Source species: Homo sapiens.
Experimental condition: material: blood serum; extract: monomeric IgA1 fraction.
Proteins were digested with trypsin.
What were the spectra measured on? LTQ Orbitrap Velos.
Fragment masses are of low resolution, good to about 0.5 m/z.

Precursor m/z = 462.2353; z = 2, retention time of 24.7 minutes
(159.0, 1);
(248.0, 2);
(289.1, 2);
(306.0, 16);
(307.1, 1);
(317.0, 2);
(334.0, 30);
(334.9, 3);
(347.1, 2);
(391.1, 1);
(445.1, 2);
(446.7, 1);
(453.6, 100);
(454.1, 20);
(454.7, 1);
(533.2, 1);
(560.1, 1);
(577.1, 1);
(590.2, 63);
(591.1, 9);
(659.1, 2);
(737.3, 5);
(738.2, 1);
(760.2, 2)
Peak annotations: no assignments
Potential peptides: no confident match